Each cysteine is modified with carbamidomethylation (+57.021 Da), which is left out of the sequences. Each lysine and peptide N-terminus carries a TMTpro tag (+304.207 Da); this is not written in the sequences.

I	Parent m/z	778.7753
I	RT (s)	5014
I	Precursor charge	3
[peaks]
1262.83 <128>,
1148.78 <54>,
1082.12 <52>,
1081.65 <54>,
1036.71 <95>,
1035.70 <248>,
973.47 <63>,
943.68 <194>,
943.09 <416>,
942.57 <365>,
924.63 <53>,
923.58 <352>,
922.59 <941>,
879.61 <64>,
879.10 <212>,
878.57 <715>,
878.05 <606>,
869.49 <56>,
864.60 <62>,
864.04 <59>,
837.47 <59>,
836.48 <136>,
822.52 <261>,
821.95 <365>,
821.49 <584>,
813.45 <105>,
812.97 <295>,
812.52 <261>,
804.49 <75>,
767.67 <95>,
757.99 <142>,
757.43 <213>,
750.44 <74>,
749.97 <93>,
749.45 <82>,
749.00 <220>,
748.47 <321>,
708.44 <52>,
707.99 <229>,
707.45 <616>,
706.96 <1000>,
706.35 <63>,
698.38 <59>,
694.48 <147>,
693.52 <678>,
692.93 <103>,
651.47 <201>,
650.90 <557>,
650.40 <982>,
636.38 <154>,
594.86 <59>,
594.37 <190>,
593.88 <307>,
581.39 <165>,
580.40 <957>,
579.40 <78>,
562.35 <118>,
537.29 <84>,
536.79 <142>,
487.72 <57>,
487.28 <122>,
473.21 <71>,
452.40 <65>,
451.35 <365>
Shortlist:
  ESVTDHVNLITQLEK | firm
Mods: only the fixed ones
Matched intensity: 60%
Bonds covered: 10 of 14
Protein match: Pentraxin family member (APCS, F7H1V9)
Organism: Macaca mulatta
Observed mass: 2333.304 Da
Fragment ions:
y1: 451.35
y1 13C: 452.40
b6++: 487.28
b7++: 536.79
y2-H2O: 562.35
y2: 580.40
y2 13C: 581.39
b8++: 593.88
b9++: 650.40
y3: 693.52
y3 13C: 694.48
b10++: 706.96
b11-H2O++: 748.47
b11++: 757.43
y4-NH3: 804.49
b12-H2O++: 812.52
y4: 821.49
b5: 836.48
b5 13C: 837.47
b13++: 878.05
y5: 922.59
y5 13C: 923.58
b14++: 942.57
b6: 973.47
y6: 1035.70
y6 13C: 1036.71
y7: 1148.78
y8: 1262.83

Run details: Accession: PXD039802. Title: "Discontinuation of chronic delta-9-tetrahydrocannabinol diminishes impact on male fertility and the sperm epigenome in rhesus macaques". The biological material was derived from Macaca mulatta. Conditions of this sample: run type: fraction series; material: seminal fluid; mixed conditions: pre-THC, moderate THC, heavy THC and post-discontinuation samples plus pooled reference. Peptides were generated by digestion with trypsin. What were the spectra measured on? Orbitrap Fusion. The fragment scans are low resolution (about ±0.5 m/z).